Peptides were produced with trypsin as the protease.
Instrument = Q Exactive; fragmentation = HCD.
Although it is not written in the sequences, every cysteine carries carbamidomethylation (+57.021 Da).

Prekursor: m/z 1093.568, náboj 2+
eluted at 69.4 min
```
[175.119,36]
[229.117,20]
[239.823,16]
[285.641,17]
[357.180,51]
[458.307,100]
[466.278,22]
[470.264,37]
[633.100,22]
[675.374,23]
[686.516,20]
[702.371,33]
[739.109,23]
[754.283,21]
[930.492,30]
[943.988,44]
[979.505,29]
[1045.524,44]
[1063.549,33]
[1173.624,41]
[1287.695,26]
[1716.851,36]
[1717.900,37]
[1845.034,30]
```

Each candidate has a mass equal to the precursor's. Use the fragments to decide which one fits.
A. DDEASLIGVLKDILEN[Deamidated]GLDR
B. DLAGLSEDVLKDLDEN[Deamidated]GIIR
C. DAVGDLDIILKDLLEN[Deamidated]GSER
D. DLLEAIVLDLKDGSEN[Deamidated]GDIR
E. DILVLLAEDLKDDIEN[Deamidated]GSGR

B; DLAGLSEDVLKDLDEN[Deamidated]GIIR. The number of matched b and y ions is 4 for A, 12 for B, 1 for C, 3 for D and 3 for E.

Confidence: 0.98
Identified fragments: 175.119 -> y1+; 458.307 -> y4+; 702.371 -> y6+; 930.492 -> y8+; 1045.524 -> y9+; 1173.624 -> y10+; 1716.851 -> y15+; 943.988 -> y17++; 979.505 -> y18++; 229.117 -> b2+; 357.180 -> b4+; 470.264 -> b5+